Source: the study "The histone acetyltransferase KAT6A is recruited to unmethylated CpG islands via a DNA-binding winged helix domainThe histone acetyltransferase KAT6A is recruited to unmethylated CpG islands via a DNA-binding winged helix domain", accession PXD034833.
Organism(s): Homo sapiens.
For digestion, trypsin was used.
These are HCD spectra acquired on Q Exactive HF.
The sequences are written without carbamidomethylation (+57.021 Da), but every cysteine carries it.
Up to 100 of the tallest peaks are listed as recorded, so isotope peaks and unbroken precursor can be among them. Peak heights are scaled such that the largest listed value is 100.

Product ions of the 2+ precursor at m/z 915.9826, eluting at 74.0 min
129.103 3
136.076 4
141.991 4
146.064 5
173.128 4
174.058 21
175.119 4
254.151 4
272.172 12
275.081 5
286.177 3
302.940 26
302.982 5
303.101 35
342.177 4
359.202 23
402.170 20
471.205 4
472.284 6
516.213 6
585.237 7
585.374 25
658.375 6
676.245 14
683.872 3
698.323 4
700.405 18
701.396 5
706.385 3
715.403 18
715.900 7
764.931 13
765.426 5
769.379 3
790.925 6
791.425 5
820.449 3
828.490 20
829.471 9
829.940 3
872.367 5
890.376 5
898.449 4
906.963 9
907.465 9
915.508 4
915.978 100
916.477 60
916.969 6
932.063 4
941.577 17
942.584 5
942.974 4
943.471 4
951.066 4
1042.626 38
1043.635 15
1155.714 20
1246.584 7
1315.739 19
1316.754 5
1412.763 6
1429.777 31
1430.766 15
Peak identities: 915.978 [p++], 916.477 [p++ M+1], 1042.626 [y9], 303.101 [b2], 1429.777 [y12], 585.374 [y5], 359.202 [y3], 174.058 [b1], 1155.714 [y10], 402.170 [b3], 828.490 [y7], 1315.739 [y11], 715.403 [y12++], 700.405 [y6], 941.577 [y8], 1043.635 [y9 M+1], 676.245 [b5], 764.931 [y13++], 272.172 [y2], 907.465 [p-H2O++ M+1], 906.963 [p-H2O++], 715.900 [y12++ M+1], 1246.584 [b10], 1412.763 [y12-NH3], 658.375 [y11++], 516.213 [b4], 472.284 [y4], 275.081 [internal NC], 146.064 [a1], 942.584 [y8 M+1], 1316.754 [y11 M+1], 872.367 [b7-H2O], 765.426 [y13++ M+1], 890.376 [b7], 175.119 [y1], 342.177 [y3-NH3], 820.449 [y14-H2O++], 706.385 [y12-H2O++]
Putative peptide: (+42.01)-MEVNCLTLKDLISPR
How sure: 90%
Competing matches: none
Theoretical neutral mass: 1829.9379 Da | Precursor error: +6.9 ppm | Intensity explained: 81% | Bond coverage: 14 of 14 | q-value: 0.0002 | Protein match: Transcription factor E2F7 (E2F7, Q96AV8) | Location: 1-15 | Precursor neutral mass: 1829.951 Da